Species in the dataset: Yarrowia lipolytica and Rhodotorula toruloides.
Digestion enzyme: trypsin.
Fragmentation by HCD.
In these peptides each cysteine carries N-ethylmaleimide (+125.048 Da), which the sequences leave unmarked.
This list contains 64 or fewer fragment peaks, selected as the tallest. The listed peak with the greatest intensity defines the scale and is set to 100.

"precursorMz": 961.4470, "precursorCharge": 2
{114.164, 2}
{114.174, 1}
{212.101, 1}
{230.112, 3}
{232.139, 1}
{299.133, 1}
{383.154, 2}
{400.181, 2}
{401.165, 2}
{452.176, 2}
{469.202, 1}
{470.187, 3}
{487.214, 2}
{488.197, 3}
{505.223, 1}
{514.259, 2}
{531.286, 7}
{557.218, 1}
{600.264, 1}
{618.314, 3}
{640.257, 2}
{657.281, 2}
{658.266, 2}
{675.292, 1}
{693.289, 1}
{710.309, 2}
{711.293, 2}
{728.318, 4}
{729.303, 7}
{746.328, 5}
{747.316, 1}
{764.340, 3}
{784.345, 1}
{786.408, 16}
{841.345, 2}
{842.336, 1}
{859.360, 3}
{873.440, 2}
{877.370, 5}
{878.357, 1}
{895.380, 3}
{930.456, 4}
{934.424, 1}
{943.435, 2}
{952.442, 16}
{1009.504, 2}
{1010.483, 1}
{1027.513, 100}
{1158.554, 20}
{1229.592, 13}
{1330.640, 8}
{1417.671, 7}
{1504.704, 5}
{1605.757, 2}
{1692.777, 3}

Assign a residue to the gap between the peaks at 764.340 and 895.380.
For a gap of 131.040, the match is methionine (M), with residue mass 131.040.

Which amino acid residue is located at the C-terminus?
Arginine, written R.

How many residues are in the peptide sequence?
Its length is 20 residues.

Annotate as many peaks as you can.
y2 +GR 232.139 | y5 +PTT 531.286 | y6 +S 618.314 | y8 +PA 786.408 | y9 +S 873.440 | y10 +G 930.456 | y11 +P 1027.513 | y11++ 514.259 | y12 +M 1158.554 | y13 +A 1229.592 | y14 +T 1330.640 | y15 +S 1417.671 | y16 +S 1504.704 | y17 +T 1605.757 | y18 +S 1692.777 | b2 +QT 230.112 | b5 +STS 505.223 | b8 +STA 764.340 | b9 +M 895.380 | y11-H2O 1009.504 | y11-NH3 1010.483 | b2-H2O 212.101 | b3-H2O 299.133 | b4-H2O 400.181 | b4-NH3 401.165 | b5-H2O 487.214 | b5-NH3 488.197 | b7-H2O 675.292 | b8-H2O 746.328 | b8-NH3 747.316 | b9-H2O 877.370 | b9-NH3 878.357 | precursor-H2O++ 952.442

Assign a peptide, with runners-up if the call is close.
QTSTSSTAMPGSPASPTTGR
Conf.: 0.99

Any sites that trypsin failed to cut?
Zero missed sites.